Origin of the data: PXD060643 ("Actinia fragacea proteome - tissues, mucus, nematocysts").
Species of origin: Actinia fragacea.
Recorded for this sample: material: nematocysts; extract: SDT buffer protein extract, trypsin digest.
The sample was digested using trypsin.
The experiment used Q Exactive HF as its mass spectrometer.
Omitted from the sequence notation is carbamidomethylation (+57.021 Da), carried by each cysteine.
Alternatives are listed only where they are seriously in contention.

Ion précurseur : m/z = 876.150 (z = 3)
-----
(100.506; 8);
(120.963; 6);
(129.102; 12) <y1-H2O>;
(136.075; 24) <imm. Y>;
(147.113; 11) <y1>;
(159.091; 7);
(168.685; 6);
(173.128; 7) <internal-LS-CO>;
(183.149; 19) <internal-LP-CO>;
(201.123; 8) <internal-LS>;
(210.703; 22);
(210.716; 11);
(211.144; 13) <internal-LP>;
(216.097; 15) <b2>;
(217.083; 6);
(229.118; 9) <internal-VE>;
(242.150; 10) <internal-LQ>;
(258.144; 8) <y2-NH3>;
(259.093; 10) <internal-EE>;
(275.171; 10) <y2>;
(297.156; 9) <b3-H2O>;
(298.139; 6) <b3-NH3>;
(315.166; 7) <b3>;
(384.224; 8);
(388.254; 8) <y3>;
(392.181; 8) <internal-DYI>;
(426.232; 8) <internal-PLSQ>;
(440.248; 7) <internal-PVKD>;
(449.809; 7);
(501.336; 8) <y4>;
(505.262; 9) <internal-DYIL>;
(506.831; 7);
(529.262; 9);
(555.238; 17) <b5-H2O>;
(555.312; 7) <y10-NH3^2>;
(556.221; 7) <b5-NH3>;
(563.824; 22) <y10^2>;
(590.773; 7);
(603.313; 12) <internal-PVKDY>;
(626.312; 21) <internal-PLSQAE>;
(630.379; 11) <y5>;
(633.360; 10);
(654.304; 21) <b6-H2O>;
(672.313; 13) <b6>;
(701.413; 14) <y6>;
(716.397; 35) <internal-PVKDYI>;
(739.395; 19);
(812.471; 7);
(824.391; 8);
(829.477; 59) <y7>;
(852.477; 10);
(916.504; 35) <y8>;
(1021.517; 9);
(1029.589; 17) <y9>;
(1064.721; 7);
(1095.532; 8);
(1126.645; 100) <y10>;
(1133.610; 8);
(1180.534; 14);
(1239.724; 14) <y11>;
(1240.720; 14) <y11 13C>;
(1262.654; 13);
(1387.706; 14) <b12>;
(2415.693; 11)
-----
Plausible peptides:
1. QSVEEVPVKDYILPLSQAEILQK, confident
Formula: C119H196N28O38
Monoisotopic mass: 2625.4265 Da
Intensity explained: 74%
Protein match: 2-oxoisovalerate dehydrogenase subunit beta, mitochondrial (LOC116290261, A0A6P8HDI8)
Protein positions: 237-259
Stretches of unproven order: Q1-S2, E4-V6, P7-I12